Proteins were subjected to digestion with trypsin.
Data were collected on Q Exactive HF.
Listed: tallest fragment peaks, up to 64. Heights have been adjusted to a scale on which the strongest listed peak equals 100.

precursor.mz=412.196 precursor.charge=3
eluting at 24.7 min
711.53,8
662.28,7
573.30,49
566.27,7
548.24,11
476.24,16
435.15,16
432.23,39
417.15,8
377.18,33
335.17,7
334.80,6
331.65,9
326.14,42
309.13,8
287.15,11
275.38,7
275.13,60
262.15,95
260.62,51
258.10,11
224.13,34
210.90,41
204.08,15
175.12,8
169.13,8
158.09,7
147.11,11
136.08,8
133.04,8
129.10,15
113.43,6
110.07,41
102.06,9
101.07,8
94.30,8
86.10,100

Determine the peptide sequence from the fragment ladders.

From precursor m/z 412.196 and charge 3+, the neutral mass comes to 1233.566 Da.

The y ions, taken from the C-terminus, build up from water plus a proton (19.018):
y1 175.12: +156.10 = R
y2 262.15: +87.03 = S
y3 377.18: +115.03 = D
y4 476.24: +99.06 = V
y5 573.30: +97.06 = P
Difference between MH+ and the last y ion: 661.27 = unidentified residues

Take a proton (1.007) as the start and read the b series from the N-terminus:
b2 275.13: +274.12 = maybe H + H
b3 435.15: +160.02 = C(+57.02)
b4 548.24: +113.09 = L/I
b5 662.28: +114.04 = N

These singly charged ions give only part of the sequence: {274.12}C[Carbamidomethyl]LNPVDSR. Mass does not tell L from I, so L stands for either.

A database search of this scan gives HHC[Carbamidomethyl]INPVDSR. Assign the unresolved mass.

274.12: HH, 274.118 by calculation
Calculated mass 1233.567 Da; observed 1233.566 Da.

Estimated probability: 0.99
Marked peaks: 175.12 -> y(1) | 262.15 -> y(2) | 377.18 -> y(3) | 476.24 -> y(4) | 573.30 -> y(5) | 287.15 -> y(5)++ | 275.13 -> b(2) | 435.15 -> b(3) | 548.24 -> b(4) | 662.28 -> b(5) | 331.65 -> b(5)++ | 158.09 -> y(1)-NH3 | 335.17 -> y(6)-H2O++ | 417.15 -> b(3)-H2O | 86.10 -> imm(L/I) | 110.07 -> imm(H) | 133.04 -> imm(C(cam))